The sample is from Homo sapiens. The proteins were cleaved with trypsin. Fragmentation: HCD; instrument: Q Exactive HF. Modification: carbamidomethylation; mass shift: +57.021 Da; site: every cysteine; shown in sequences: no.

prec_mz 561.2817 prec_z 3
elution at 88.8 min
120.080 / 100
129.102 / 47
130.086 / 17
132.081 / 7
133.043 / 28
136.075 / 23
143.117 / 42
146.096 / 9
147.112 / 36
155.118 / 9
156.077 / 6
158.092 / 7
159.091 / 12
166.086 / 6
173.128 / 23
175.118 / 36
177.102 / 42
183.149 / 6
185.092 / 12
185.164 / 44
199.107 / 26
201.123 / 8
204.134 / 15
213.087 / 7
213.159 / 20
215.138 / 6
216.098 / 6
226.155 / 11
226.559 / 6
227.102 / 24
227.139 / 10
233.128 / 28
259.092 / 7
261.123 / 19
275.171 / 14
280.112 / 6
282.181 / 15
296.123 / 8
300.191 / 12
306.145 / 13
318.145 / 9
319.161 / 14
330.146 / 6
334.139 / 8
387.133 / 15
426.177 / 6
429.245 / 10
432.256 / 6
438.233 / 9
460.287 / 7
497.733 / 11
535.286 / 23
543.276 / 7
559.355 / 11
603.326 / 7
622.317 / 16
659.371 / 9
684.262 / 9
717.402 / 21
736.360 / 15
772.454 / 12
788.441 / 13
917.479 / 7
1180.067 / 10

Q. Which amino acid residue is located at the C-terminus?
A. The residue is lysine (K).

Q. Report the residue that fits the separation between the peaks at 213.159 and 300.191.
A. For a gap of 87.032, the match is serine (S), with residue mass 87.032.

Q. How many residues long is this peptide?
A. 15 residues long.

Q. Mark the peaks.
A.
ion	m/z
y1	147.11
y3	275.17
y4	438.23
y5	535.29
y6	622.32
y7	736.36
b2	213.16
b3	300.19
y1-18	129.10
y1-17	130.09
y2-17	201.12
b3-18	282.18
a2	185.16
internal PYG	318.15
internal PEC	387.13
immonium F	120.08
immonium C(cam)	133.04
immonium Y	136.08

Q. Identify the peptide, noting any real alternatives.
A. IVSLPECFNSPYGAK
Confidence in the match: 99%
Alternatives: none in contention